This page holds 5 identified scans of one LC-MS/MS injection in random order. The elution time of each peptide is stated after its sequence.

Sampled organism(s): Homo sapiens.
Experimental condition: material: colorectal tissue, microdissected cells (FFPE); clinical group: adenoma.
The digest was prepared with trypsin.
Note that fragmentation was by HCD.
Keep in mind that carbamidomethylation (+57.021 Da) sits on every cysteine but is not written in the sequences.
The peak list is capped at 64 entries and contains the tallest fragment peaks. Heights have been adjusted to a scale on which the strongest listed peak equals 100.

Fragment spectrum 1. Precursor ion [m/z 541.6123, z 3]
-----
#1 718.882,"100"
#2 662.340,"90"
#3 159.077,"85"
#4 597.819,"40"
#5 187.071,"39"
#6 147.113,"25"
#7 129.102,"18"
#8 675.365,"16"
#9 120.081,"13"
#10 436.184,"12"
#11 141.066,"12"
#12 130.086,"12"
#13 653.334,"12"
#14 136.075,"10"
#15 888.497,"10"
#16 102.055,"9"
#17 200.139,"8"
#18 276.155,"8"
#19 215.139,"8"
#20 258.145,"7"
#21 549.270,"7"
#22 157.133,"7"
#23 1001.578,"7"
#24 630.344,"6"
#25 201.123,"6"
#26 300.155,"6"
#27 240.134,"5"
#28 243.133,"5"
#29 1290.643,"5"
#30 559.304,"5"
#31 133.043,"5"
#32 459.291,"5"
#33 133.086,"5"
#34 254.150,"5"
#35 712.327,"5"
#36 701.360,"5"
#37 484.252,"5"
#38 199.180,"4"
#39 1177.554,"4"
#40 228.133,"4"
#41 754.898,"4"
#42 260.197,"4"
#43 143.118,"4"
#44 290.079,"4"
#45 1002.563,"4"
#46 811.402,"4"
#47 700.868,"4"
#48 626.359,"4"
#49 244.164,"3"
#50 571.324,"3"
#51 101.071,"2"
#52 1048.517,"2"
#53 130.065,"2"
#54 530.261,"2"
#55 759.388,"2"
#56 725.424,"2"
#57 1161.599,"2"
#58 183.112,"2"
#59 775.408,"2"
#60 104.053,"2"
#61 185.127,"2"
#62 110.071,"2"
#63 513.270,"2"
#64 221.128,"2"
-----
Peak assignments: 718.882 y11++ | 662.340 y10++ | 159.077 a2+ | 597.819 y9++ | 187.071 b2+ | 147.113 y1+ | 129.102 y1-H2O+ | 436.184 y3+ | 130.086 y1-NH3+ | 653.334 y10-H2O++ | 136.075 imm. Y | 102.055 imm. E | 200.139 int(NL-CO) | 276.155 y2+ | 215.139 int(LE-CO) | 258.145 y2-H2O+ | 549.270 y4+ | 157.133 int(AL-CO) | 300.155 b3+ | 243.133 int(LE) | 133.043 imm. C(cam) | 712.327 y5+ | 484.252 y7++ | 228.133 int(NL) | 290.079 int(CE) | 811.402 y6+ | 185.127 int(AL)
Leading candidate: DALENLRVYLCEK (0.99)
Eluted at 169.6 min

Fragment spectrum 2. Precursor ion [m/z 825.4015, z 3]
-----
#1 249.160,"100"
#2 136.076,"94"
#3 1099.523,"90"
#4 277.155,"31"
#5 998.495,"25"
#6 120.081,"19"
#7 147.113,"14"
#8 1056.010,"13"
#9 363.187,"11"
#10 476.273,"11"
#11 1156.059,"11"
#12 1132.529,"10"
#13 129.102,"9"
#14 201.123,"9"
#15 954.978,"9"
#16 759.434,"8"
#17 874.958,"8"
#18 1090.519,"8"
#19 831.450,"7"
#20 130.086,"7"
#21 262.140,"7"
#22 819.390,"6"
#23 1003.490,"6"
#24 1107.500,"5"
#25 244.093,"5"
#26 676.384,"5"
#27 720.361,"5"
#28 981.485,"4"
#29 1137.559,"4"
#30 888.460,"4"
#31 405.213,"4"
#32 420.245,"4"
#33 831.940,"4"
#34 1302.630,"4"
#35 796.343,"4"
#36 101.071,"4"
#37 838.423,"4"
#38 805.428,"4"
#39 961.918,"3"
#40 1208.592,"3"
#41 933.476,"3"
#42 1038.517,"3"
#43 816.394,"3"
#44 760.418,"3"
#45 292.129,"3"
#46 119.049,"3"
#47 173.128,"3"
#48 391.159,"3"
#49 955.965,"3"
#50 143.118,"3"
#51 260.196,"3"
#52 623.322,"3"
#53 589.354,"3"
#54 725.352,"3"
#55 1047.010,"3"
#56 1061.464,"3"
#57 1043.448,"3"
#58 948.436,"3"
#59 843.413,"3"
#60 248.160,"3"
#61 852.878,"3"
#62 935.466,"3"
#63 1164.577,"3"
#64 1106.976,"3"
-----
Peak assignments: 249.160 a2+ | 136.076 imm. Y | 1099.523 y20++ | 277.155 b2+ | 998.495 y18++ | 120.081 imm. F | 147.113 y1+ | 1056.010 y19++ | 363.187 y3+ | 476.273 y4+ | 1156.059 y21++ | 129.102 y1-H2O+ | 201.123 int(LS) | 954.978 y17++ | 874.958 y16++ | 1090.519 y20-H2O++ | 831.450 y15++ | 130.086 y1-NH3+ | 262.140 y2+ | 819.390 p-H2O+++ | 676.384 y6+ | 101.071 imm. Q | 805.428 y7+ | 933.476 y8+ | 173.128 int(LS-CO) | 589.354 y5+ | 1047.010 y19-H2O++
Leading candidate: YLSDSCSPRSLAGFQESILTDK (0.99)
Eluted at 153.6 min

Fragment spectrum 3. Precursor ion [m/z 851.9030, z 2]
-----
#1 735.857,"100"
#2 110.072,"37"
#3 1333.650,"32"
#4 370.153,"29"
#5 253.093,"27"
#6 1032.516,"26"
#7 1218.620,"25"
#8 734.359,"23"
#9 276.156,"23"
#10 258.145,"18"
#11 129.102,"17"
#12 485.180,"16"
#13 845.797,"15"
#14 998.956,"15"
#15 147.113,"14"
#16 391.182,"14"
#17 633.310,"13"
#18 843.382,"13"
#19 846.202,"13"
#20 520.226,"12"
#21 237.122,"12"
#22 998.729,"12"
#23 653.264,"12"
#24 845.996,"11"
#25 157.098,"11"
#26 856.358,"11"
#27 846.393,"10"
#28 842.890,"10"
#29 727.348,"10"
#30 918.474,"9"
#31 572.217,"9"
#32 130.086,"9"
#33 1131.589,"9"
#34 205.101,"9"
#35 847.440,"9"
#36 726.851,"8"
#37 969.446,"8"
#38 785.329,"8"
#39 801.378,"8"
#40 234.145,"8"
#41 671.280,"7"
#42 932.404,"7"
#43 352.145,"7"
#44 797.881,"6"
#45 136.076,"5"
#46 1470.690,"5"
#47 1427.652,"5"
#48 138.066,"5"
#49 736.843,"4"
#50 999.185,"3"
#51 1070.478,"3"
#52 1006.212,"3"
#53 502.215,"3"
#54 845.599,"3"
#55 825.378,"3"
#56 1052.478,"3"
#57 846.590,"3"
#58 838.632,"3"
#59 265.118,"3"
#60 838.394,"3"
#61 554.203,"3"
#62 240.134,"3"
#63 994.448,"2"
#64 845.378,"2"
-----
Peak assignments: 735.857 y13++ | 110.072 imm. H | 1333.650 y12+ | 370.153 b3+ | 253.093 int(HD) | 1032.516 y9+ | 1218.620 y11+ | 734.359 y6+ | 276.156 y2+ | 258.145 y2-H2O+ | 129.102 y1-H2O+ | 485.180 b4+ | 147.113 y1+ | 391.182 y3+ | 633.310 y5+ | 843.382 p-NH3++ | 520.226 y4+ | 653.264 b6-H2O+ | 856.358 b8+ | 842.890 p-H2O++ | 727.348 y13-NH3++ | 918.474 y8+ | 572.217 b5+ | 130.086 y1-NH3+ | 1131.589 y10+ | 205.101 a2+ | 847.440 y7+ | 726.851 y13-H2O++ | 969.446 b9+ | 785.329 b7+ | 801.378 y14++ | 671.280 b6+ | 352.145 b3-H2O+ | 1470.690 y13+ | 1427.652 b13+ | 1070.478 b10+ | 502.215 y4-H2O+ | 1052.478 b10-H2O+ | 554.203 b5-H2O+
Leading candidate: TMHDSVNALTLEDEK (0.99)
Eluted at 90.6 min

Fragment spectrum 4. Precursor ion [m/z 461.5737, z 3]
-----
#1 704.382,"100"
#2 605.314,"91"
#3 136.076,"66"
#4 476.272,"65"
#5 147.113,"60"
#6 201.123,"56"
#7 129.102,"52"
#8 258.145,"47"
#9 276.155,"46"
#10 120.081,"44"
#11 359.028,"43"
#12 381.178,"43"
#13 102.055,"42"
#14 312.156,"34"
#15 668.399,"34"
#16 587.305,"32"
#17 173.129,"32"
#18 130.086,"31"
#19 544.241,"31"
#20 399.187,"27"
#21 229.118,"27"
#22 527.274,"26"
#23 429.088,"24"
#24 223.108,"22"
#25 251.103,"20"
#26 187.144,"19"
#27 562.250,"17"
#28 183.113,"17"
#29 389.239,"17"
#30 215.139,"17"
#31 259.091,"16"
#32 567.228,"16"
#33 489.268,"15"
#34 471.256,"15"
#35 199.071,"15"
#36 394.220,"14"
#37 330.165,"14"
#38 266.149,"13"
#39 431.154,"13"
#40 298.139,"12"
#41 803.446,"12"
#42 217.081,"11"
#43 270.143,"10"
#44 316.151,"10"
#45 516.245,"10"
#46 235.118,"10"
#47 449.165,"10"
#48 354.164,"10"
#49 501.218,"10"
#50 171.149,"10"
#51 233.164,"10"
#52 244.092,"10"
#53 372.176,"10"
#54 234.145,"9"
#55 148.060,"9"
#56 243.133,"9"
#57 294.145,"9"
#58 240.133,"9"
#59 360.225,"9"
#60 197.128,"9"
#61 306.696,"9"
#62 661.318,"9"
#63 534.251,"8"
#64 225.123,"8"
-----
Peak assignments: 704.382 y6+ | 605.314 y5+ | 136.076 imm. Y | 476.272 y4+ | 147.113 y1+ | 201.123 int(SL) | 129.102 y1-H2O+ | 258.145 y2-H2O+ | 276.155 y2+ | 102.055 a1+ | 312.156 b3-H2O+ | 587.305 y5-H2O+ | 173.129 int(SL-CO) | 130.086 y1-NH3+ | 399.187 b4-H2O+ | 229.118 int(VE) | 527.274 y9++ | 223.108 int(SY-CO) | 251.103 int(SY) | 562.250 b5-H2O+ | 183.113 int(SL-H2O) | 389.239 y3+ | 215.139 int(IE-CO) | 199.071 b2-H2O+ | 330.165 b3+ | 298.139 int(VES-H2O) | 803.446 y7+ | 217.081 b2+ | 316.151 int(VES) | 243.133 int(IE) | 661.318 b6-H2O+ | 225.123 int(IE-H2O)
Leading candidate: ESLSYVVESIEK (0.99)
Eluted at 146.3 min

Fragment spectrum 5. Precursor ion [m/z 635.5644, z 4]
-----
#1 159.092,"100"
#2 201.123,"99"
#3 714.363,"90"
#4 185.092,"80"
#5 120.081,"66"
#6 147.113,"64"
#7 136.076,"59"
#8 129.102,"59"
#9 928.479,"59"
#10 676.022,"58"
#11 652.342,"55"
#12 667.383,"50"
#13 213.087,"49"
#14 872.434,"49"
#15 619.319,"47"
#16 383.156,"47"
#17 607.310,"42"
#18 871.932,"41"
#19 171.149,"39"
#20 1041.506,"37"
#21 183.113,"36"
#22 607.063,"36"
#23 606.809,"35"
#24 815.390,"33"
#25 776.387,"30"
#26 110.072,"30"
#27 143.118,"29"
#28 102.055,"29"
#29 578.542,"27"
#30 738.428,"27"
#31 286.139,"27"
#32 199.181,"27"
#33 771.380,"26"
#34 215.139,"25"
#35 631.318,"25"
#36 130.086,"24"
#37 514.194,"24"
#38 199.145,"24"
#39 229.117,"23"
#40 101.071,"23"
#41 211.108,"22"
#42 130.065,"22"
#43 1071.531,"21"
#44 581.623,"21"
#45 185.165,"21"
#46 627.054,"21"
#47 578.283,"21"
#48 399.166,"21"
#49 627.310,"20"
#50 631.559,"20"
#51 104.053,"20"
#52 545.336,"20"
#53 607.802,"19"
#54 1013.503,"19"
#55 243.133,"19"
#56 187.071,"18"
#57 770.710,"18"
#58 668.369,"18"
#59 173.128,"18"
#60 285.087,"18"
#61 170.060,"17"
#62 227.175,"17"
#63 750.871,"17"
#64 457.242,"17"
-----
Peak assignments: 159.092 imm. W | 714.363 y18+++ | 185.092 a2+ | 147.113 y1+ | 129.102 y1-H2O+ | 928.479 y15++ | 676.022 y17+++ | 652.342 y16+++ | 213.087 b2+ | 872.434 y14++ M+1 | 619.319 y15+++ | 607.310 y20++++ M+2 | 871.932 y14++ | 607.063 y20++++ M+1 | 606.809 y20++++ | 815.390 y13++ | 776.387 y19+++ | 110.072 imm. H | 102.055 imm. E | 286.139 int(DAV) | 199.181 int(LL-CO) | 215.139 int(LE-CO) | 130.086 y1-NH3+ | 514.194 b4+ | 581.623 y14+++ | 399.166 b3+ | 545.336 y4+ | 243.133 int(LE) | 187.071 int(DA) | 227.175 int(LL) | 750.871 y12++
Leading candidate: DPWDAVLLEERSTANCHLERK (0.99)
Eluted at 136.1 min